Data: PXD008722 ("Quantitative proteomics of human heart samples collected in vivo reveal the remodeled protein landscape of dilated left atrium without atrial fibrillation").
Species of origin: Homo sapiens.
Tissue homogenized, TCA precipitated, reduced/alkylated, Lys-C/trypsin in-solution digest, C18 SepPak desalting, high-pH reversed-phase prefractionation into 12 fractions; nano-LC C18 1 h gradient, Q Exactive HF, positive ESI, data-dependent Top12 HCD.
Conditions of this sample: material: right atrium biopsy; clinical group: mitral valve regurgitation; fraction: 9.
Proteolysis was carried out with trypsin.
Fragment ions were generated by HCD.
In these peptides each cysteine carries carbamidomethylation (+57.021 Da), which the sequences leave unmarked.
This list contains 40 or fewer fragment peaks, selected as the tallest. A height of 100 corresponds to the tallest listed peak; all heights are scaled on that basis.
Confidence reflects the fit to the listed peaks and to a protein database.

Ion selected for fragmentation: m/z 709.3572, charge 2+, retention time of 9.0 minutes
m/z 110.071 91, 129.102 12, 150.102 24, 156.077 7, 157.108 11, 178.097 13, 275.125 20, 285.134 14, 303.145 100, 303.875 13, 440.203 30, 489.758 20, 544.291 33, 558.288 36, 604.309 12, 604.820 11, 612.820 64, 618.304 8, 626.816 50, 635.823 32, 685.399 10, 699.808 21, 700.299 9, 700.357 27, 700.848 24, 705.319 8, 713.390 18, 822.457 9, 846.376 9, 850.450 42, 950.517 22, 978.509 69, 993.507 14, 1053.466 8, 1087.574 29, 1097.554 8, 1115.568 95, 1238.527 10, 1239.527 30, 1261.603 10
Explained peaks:
ion	m/z
y2	303.145
y3	440.203
y5	705.319
y11	1261.603
b7	713.390
b8	850.450
b9	978.509
b9++	489.758
b10	1115.568
b10++	558.288
b11++	626.816
y2-H2O	285.134
b10-H2O	1097.554
b11-NH3++	618.304
a7	685.399
a8	822.457
a9	950.517
a10	1087.574
prec-H2O++	700.357
prec-NH3++	700.848
internal HH	275.125
H immonium	110.071
Candidates, best first:
1) RPSSTALHQHHF, 0.99
Monoisotopic mass: 1416.7011 Da | Precursor error: -0.9 ppm | Explained intensity: 69% | Bond coverage: 6 of 11 | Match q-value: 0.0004 | Order taken from the database: P2-L7